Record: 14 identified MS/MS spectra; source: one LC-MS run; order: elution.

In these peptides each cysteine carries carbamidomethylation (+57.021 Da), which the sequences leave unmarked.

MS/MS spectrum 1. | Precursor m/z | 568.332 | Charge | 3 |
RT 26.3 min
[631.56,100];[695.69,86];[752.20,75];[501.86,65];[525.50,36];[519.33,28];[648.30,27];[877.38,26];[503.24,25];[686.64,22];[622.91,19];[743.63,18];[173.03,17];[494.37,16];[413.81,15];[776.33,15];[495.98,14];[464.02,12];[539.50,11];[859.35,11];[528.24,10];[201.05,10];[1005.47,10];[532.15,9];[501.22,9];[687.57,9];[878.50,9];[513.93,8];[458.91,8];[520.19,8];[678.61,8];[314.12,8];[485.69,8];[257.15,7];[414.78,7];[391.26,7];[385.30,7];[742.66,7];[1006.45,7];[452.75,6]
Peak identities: 391.26 y3; 648.30 y5; 776.33 y6; 877.38 y7; 1005.47 y8; 503.24 y8++; 631.56 y10++; 695.69 y11++; 752.20 y12++; 501.86 y12+++; 539.50 y13+++; 201.05 b2; 314.12 b3; 413.81 b7++; 528.24 b9++; 501.22 y4-H2O; 859.35 y7-H2O; 494.37 y8-H2O++; 173.03 a2; 464.02 y11+++ or b8++; 519.33 y4 or b9-H2O++; 878.50 y7 isotope; 1006.45 y8 isotope
Suggested sequence: SLLKKKKTQEQSRE
Confidence in the match: secure, 99%
Could also be: none
PTMs: none
Chemical formula: C72H131N23O24
Monoisotopic mass: 1701.9737 Da
Bond coverage: 9 of 13
Precursor neutral mass: 1701.974 Da

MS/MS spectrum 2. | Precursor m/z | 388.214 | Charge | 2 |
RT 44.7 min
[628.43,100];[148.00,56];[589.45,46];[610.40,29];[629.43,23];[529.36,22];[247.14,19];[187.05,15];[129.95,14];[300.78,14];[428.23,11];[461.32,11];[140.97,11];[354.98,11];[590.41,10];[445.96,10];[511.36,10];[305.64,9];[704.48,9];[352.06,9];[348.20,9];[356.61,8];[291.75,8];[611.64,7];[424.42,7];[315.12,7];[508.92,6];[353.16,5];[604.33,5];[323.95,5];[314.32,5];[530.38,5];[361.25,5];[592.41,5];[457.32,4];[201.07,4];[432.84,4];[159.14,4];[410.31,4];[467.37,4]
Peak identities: 148.00 y1; 247.14 y2; 348.20 y3; 461.32 y4; 589.45 y5; 704.48 y6; 187.05 b2; 315.12 b3; 428.23 b4; 529.36 b5; 628.43 b6; 410.31 b4-H2O; 511.36 b5-H2O; 610.40 b6-H2O; 159.14 a2; 530.38 b5 isotope; 590.41 y5 isotope; 629.43 b6 isotope
Suggested sequence: ADKLTVE
Confidence in the match: secure, 99%
Could also be: none
PTMs: none
Chemical formula: C33H58N8O13
Monoisotopic mass: 774.4123 Da
Bond coverage: 6 of 6
Precursor neutral mass: 774.413 Da

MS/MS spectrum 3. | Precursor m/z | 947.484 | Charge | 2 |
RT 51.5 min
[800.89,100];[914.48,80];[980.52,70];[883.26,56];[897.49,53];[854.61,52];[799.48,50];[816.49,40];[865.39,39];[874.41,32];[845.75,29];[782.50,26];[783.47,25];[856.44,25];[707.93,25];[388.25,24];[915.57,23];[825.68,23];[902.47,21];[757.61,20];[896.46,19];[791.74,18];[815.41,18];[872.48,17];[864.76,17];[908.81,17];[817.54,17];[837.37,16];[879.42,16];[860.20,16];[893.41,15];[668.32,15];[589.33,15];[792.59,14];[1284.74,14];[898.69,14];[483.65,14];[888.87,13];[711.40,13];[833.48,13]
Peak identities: 980.52 y8; 854.61 y14++; 799.48 b7; 914.48 b8; 707.93 b12++; 782.50 b7-NH3; 896.46 b8-H2O; 897.49 b8-NH3; 1284.74 b11-NH3; 915.57 b8 isotope
Suggested sequence: GERARTKDCNLLGKFE
Confidence in the match: probable, 90%
Could also be: none
PTMs: only the fixed ones
Chemical formula: C79H132N26O26S
Monoisotopic mass: 1892.9527 Da
Bond coverage: 4 of 15
Precursor neutral mass: 1892.953 Da

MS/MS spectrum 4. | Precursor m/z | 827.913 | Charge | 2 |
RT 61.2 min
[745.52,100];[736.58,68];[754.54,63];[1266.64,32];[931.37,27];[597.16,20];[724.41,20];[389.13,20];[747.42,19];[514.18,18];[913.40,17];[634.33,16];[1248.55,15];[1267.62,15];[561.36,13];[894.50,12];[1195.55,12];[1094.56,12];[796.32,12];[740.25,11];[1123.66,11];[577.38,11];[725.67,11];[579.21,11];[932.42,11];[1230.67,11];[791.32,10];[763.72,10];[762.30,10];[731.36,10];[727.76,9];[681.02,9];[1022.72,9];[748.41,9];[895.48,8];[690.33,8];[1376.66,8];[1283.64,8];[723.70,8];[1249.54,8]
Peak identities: 389.13 y3; 561.36 y5; 724.41 y6; 894.50 y8; 1022.72 y9; 1123.66 y10; 931.37 b9; 1094.56 b10; 1195.55 b11; 1266.64 b12; 514.18 b5-H2O; 913.40 b9-H2O; 1248.55 b12-H2O; 1376.66 b13-H2O; 745.52 b14-H2O++; 754.54 b14++ or y14-H2O++; 895.48 y8 isotope; 932.42 b9 isotope; 1267.62 b12 isotope
Suggested sequence: EGEDTTKAVYTAKLE
Confidence in the match: secure, 99%
Could also be: none
PTMs: none
Chemical formula: C71H115N17O28
Monoisotopic mass: 1653.8097 Da
Bond coverage: 7 of 14
Precursor neutral mass: 1653.811 Da

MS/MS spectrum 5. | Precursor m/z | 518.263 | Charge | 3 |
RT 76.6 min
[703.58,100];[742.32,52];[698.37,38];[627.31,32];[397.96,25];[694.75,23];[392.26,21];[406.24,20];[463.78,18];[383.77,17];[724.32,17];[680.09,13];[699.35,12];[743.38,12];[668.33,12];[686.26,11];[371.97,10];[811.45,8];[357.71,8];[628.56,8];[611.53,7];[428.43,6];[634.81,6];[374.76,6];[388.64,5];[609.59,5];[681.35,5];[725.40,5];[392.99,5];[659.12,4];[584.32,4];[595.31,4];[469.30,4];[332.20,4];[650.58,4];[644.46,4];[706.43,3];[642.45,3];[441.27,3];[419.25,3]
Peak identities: 332.20 y3; 627.31 y6; 742.32 y7; 371.97 y7++; 428.43 y8++; 584.32 b5; 698.37 b6; 811.45 b7; 406.24 b7++; 463.78 b8++; 668.33 b12++; 703.58 b13++; 724.32 y7-H2O; 681.35 b6-NH3; 699.35 b6 isotope; 725.40 y7-H2O isotope; 743.38 y7 isotope
Suggested sequence: LHFVSNIDGTHLAE
Confidence in the match: secure, 99%
Could also be: none
PTMs: none
Chemical formula: C69H105N19O22
Monoisotopic mass: 1551.7682 Da
Bond coverage: 7 of 13
Precursor neutral mass: 1551.767 Da

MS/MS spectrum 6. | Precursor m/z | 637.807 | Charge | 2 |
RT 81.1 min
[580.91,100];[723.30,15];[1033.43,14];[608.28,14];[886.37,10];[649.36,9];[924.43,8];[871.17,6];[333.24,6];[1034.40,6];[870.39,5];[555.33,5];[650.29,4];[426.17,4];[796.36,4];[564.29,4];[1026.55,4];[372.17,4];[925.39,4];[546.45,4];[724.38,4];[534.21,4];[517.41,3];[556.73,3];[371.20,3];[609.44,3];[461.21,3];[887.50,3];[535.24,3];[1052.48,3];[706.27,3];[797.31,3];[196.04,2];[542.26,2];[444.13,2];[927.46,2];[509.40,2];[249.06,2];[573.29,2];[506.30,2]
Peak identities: 333.24 y3; 461.21 y4; 608.28 y5; 723.30 y6; 886.37 y7; 1033.43 y8; 517.41 y8++; 706.27 y6-NH3; 371.20 b3-H2O; 372.17 b3-NH3; 534.21 b4-H2O; 649.36 b5-H2O; 796.36 b6-H2O; 924.43 b7-H2O; 1052.48 b8-H2O; 609.44 y5 isotope; 724.38 y6 isotope; 887.50 y7 isotope; 1034.40 y8 isotope
Suggested sequence: QIFYDFQKGE
Confidence in the match: secure, 99%
Could also be: none
PTMs: none
Chemical formula: C60H83N13O18
Monoisotopic mass: 1273.5979 Da
Bond coverage: 6 of 9
Precursor neutral mass: 1273.599 Da

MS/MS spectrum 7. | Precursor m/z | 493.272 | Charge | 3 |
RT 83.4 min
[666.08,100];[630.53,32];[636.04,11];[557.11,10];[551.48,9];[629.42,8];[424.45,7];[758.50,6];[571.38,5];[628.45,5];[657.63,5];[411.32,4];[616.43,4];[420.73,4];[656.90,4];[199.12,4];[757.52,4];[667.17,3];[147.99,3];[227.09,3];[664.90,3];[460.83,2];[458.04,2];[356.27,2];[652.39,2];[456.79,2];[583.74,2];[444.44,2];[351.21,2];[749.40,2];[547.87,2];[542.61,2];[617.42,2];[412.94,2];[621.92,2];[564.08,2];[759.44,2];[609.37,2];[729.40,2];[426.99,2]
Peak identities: 147.99 y1; 636.04 y5; 729.40 b7; 557.11 b10++; 630.53 b11++; 666.08 b12++
Suggested sequence: KTVATDILRNFAE
Confidence in the match: secure, 99%
Could also be: none
PTMs: none
Chemical formula: C65H108N18O21
Monoisotopic mass: 1476.7936 Da
Bond coverage: 5 of 12
Precursor neutral mass: 1476.794 Da

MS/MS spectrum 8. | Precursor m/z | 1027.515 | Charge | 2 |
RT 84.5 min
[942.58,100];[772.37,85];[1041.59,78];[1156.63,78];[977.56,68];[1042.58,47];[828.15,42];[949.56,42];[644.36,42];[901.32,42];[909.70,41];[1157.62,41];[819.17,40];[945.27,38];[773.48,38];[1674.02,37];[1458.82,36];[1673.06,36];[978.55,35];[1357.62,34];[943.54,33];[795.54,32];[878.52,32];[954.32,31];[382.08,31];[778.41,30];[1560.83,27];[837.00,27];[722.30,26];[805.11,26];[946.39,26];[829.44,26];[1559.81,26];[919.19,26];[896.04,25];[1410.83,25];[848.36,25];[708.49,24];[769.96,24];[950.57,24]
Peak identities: 382.08 y3; 1410.83 y13; 644.36 b5; 772.37 b6; 829.44 b7; 942.58 b8; 1041.59 b9; 1156.63 b10; 1357.62 b12; 1458.82 b13; 1559.81 b14; 1673.06 b15; 837.00 b15++; 773.48 b6 isotope; 943.54 b8 isotope; 1042.58 b9 isotope; 1157.62 b10 isotope; 1560.83 b14 isotope; 1674.02 b15 isotope
Suggested sequence: VM(ox)RQIQGLVDSNTTLYAE
Confidence in the match: secure, 99%
Could also be: none
PTMs: oxidation on M2
Chemical formula: C87H144N24O31S
Monoisotopic mass: 2053.0150 Da
Bond coverage: 10 of 17
Precursor neutral mass: 2053.015 Da

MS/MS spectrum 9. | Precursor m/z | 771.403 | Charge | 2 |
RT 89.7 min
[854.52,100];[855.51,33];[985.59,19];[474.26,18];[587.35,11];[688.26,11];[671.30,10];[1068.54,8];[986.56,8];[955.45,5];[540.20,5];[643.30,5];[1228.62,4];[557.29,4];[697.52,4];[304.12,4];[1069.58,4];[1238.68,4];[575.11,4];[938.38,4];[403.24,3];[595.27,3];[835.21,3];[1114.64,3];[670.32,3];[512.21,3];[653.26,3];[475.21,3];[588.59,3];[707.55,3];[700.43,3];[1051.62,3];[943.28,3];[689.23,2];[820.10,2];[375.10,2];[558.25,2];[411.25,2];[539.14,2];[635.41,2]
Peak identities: 304.12 y2; 403.24 y3; 474.26 y4; 587.35 y5; 700.43 y6; 854.52 y8; 985.59 y9; 1114.64 y10; 1228.62 y11; 557.29 b5; 688.26 b6; 955.45 b9; 1068.54 b10; 1238.68 b12; 411.25 b4-NH3; 540.20 b5-NH3; 670.32 b6-H2O; 671.30 b6-NH3; 938.38 b9-NH3; 1051.62 b10-NH3; 475.21 y4 isotope; 689.23 b6 isotope; 855.51 y8 isotope; 986.56 y9 isotope; 1069.58 b10 isotope
Suggested sequence: IAENEMPGLIAVRE
Confidence in the match: secure, 99%
Could also be: none
PTMs: none
Chemical formula: C66H112N18O22S
Monoisotopic mass: 1540.7919 Da
Bond coverage: 9 of 13
Precursor neutral mass: 1540.791 Da

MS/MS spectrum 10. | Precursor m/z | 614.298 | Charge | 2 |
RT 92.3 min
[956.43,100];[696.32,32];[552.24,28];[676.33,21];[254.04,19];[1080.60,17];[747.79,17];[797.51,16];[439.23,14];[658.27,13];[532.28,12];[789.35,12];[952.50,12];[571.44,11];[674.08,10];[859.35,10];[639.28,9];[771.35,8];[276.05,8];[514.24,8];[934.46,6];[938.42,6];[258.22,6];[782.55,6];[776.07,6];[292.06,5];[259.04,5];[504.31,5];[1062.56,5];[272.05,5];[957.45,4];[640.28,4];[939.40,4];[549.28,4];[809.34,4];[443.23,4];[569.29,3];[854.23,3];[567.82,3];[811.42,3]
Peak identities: 276.05 y2; 439.23 y3; 552.24 y4; 639.28 y5; 696.32 y6; 859.35 y7; 956.43 y8; 272.05 b3; 532.28 b5; 676.33 b7; 789.35 b8; 952.50 b9; 1080.60 b10; 938.42 y8-H2O; 254.04 b3-H2O; 514.24 b5-H2O; 658.27 b7-H2O; 771.35 b8-H2O; 934.46 b9-H2O; 1062.56 b10-H2O; 504.31 a5; 640.28 y5 isotope; 957.45 y8 isotope
Suggested sequence: ASIPYGSLYQE
Confidence in the match: secure, 99%
Could also be: none
PTMs: none
Chemical formula: C56H82N12O19
Monoisotopic mass: 1226.5819 Da
Bond coverage: 8 of 10
Precursor neutral mass: 1226.581 Da

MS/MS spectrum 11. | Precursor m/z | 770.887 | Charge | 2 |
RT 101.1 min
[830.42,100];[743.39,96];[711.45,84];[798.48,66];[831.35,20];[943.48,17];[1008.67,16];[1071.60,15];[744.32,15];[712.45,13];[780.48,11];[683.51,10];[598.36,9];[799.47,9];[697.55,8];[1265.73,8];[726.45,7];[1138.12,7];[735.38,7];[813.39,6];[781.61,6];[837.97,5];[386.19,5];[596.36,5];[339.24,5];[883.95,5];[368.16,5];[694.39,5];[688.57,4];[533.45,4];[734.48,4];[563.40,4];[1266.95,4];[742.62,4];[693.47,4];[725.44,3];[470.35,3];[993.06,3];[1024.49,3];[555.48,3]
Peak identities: 533.45 y4; 743.39 y6; 830.42 y7; 943.48 y8; 1071.60 y9; 470.35 b4; 598.36 b5; 711.45 b6; 798.48 b7; 1008.67 b9; 1265.73 b11; 386.19 y3-H2O; 725.44 y6-H2O; 726.45 y6-NH3; 813.39 y7-NH3; 339.24 b3-H2O; 693.47 b6-H2O; 694.39 b6-NH3; 780.48 b7-H2O; 683.51 a6; 712.45 b6 isotope; 744.32 y6 isotope; 781.61 b7-H2O isotope; 799.47 b7 isotope; 831.35 y7 isotope
Suggested sequence: MQPLQLSPIEQQE
Confidence in the match: secure, 99%
Could also be: none
PTMs: none
Chemical formula: C66H109N17O23S
Monoisotopic mass: 1539.7603 Da
Bond coverage: 6 of 12
Precursor neutral mass: 1539.759 Da

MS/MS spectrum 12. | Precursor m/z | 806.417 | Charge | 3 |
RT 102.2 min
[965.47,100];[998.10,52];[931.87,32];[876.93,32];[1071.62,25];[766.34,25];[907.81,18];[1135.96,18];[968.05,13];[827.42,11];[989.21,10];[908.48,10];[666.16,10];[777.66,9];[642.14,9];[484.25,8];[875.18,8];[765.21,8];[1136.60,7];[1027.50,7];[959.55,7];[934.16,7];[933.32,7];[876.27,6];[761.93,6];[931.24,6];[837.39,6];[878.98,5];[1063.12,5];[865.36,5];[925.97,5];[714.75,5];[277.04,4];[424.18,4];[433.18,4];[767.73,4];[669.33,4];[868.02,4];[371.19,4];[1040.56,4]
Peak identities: 277.04 y2; 424.18 y3; 666.16 y6; 765.21 y7; 371.19 b3; 484.25 b4; 669.33 b6; 766.34 b7; 837.39 b8; 777.66 b15++; 827.42 b16++; 876.93 b17++; 933.32 b18++
Suggested sequence: (ac)-SLQIGKPAPDFKGTAVVNGAFEE
Confidence in the match: secure, 99%
Could also be: none
PTMs: acetylation on the N-terminus
Chemical formula: C109H169N27O35
Monoisotopic mass: 2416.2274 Da
Bond coverage: 11 of 22
Precursor neutral mass: 2416.229 Da

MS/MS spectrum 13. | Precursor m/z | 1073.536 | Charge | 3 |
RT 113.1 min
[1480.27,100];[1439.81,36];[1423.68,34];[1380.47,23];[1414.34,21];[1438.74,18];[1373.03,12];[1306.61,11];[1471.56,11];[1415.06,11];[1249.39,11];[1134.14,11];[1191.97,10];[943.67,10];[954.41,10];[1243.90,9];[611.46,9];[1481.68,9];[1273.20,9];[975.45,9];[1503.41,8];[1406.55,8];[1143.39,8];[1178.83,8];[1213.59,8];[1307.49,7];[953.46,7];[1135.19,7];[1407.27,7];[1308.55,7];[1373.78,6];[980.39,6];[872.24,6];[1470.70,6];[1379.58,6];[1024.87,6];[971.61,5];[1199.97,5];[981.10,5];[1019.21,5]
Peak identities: 1178.83 y10; 975.45 y17++; 953.46 b9; 1213.59 b11; 1481.68 b14; 1191.97 b22++; 1249.39 b23++; 1306.61 b24++; 1379.58 b25++; 1423.68 b26++; 1414.34 b26-H2O++; 1470.70 b27-H2O++; 1438.74 y12 or y26++
Suggested sequence: TIKPPMNGNPYGPNPSDFLSRVNNFSIIE
Confidence in the match: probable, 90%
Could also be: none
PTMs: none
Chemical formula: C144H220N38O44S
Monoisotopic mass: 3217.5866 Da
Bond coverage: 10 of 28
Precursor neutral mass: 3217.586 Da

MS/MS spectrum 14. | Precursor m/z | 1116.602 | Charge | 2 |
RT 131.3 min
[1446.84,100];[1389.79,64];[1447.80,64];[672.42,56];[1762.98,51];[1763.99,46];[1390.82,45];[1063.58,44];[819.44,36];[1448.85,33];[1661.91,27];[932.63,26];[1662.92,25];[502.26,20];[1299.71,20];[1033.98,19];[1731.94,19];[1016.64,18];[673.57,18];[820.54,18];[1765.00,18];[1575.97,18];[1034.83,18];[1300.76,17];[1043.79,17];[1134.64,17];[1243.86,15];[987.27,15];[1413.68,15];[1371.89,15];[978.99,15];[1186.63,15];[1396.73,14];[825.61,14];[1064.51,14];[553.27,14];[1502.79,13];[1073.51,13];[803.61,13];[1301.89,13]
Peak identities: 502.26 y4; 672.42 y6; 819.44 y7; 932.63 y8; 1063.58 y9; 1134.64 y10; 1389.79 y13; 1446.84 y14; 1661.91 y16; 1762.98 y17; 1413.68 b14; 553.27 b5-H2O; 1396.73 b14-NH3; 673.57 y6 isotope; 820.54 y7 isotope; 1064.51 y9 isotope; 1390.82 y13 isotope; 1447.80 y14 isotope; 1662.92 y16 isotope; 1763.99 y17 isotope
Suggested sequence: ENLITSQGPGTAMLFGLKLLE
Confidence in the match: secure, 99%
Could also be: none
PTMs: none
Chemical formula: C100H166N24O31S
Monoisotopic mass: 2231.1872 Da
Bond coverage: 10 of 20
Precursor neutral mass: 2231.189 Da

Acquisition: Sample organism: Schizosaccharomyces pombe OY26. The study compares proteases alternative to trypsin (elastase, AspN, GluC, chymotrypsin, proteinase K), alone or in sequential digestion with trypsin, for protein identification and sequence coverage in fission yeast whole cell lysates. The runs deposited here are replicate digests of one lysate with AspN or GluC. Sample conditions: strain: oy26; material: whole cell lysate; extract: in-gel digest with GluC. The peptides come from proteins digested with Glu-C. Instrument: LTQ Orbitrap Elite; fragmentation: CID. MS2 resolution: low (0.5 m/z tolerance).